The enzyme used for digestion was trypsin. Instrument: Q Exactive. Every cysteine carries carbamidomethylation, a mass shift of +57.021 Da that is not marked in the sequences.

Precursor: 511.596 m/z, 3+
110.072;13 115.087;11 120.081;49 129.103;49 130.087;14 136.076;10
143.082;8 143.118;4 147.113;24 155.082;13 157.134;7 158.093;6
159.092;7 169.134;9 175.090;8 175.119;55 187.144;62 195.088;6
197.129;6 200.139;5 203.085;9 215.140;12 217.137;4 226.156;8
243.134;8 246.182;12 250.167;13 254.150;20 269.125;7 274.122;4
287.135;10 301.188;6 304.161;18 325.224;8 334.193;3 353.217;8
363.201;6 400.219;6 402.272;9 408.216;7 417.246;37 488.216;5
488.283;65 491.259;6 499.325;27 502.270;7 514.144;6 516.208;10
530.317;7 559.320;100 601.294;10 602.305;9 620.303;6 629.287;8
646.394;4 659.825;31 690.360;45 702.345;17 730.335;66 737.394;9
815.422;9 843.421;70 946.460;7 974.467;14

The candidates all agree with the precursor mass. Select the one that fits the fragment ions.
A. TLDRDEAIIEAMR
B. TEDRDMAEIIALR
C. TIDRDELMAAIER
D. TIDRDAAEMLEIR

C fits best.

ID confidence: firm
Fragment matches: 115.087 [internal AA-CO]; 143.082 [internal AA]; 158.093 [y1-NH3]; 175.090 [internal MA-CO]; 175.119 [y1]; 187.144 [a2]; 197.129 [b2-H2O]; 203.085 [internal MA]; 215.140 [b2]; 243.134 [internal EL]; 274.122 [internal MAA]; 287.135 [y2-NH3]; 304.161 [y2]; 400.219 [y3-NH3]; 417.246 [y3]; 488.283 [y4]; 516.208 [internal DRDE]; 559.320 [y5]; 601.294 [b5]; 602.305 [y10++]; 659.825 [y11++]; 690.360 [y6]; 702.345 [a6]; 730.335 [b6]; 815.422 [a7]; 843.421 [b7]; 946.460 [a8]; 974.467 [b8]